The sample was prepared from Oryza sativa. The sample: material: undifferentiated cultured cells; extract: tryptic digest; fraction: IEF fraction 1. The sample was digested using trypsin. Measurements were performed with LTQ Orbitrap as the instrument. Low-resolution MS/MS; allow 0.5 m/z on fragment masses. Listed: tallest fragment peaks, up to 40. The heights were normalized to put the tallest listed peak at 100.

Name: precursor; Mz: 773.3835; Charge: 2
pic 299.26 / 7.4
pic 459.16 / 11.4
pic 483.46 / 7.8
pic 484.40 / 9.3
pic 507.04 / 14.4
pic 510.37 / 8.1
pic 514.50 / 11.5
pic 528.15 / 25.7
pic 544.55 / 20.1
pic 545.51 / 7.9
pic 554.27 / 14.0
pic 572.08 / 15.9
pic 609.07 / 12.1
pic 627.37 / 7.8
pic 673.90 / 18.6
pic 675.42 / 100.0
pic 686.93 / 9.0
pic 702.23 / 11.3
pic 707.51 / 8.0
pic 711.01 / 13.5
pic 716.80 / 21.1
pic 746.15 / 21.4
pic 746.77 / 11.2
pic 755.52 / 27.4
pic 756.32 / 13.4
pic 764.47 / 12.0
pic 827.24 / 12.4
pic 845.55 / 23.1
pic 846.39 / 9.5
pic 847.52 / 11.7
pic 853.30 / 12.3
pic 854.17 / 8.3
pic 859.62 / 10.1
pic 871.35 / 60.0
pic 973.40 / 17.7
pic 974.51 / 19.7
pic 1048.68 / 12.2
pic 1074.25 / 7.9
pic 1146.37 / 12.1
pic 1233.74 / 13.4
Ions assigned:
* 507.04 = y5
* 675.42 = y7
* 746.15 = y8
* 974.51 = y10
* 702.23 = y15^2
* 459.16 = b6
* 572.08 = b7
* 871.35 = b10
* 554.27 = b7-H2O
* 853.30 = b10-H2O
* 764.47 = parent-H2O^2
* 854.17 = b10-H2O isotope
Proposed peptides:
1) AASDGGLDLAPAAFGGR, probability 0.90
PTMs: none
Molecular formula: C66H104N20O23
Calculated monoisotopic mass: 1544.7583 Da
Error: -3.8 ppm
Matched intensity: 45%
Measured neutral mass: 1544.752 Da